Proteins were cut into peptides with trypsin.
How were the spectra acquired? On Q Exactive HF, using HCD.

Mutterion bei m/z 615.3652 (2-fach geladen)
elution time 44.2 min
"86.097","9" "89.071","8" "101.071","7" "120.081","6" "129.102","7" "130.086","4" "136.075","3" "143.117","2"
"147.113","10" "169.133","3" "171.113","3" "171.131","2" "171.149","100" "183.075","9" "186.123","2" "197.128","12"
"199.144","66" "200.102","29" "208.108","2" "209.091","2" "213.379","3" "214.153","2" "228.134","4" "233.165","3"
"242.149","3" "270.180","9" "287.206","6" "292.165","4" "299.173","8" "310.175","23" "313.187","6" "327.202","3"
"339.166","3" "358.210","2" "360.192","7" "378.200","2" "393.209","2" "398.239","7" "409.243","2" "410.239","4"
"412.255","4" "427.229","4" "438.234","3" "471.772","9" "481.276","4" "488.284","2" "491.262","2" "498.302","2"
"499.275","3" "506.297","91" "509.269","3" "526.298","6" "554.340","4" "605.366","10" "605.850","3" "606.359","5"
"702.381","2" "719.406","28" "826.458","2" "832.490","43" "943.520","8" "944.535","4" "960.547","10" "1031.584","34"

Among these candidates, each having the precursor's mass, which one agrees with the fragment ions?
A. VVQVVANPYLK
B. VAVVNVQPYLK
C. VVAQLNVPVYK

VVAQLNVPVYK, labeled C. Matching b and y ions: 4 for A, 4 for B and 12 for C.

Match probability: 99%
What each peak is:
147.113	y1
310.175	y2
409.243	y3
506.297	y4
605.366	y5
719.406	y6
832.490	y7
960.547	y8
1031.584	y9
199.144	b2
270.180	b3
398.239	b4
129.102	y1-H2O
130.086	y1-NH3
292.165	y2-H2O
488.284	y4-H2O
702.381	y6-NH3
943.520	y8-NH3
171.149	a2
606.359	precursor-H2O++
143.117	int. VA-CO
169.133	int. VP-CO
171.113	int. VA
197.128	int. VP
200.102	int. AQ
214.153	int. QL-CO
228.134	int. LN
242.149	int. QL
299.173	int. VAQ
313.187	int. AQL
327.202	int. LNV
360.192	int. PVY
410.239	int. NVPV
412.255	int. VAQL
427.229	int. AQLN
86.097	imm. L/I
101.071	imm. Q
136.075	imm. Y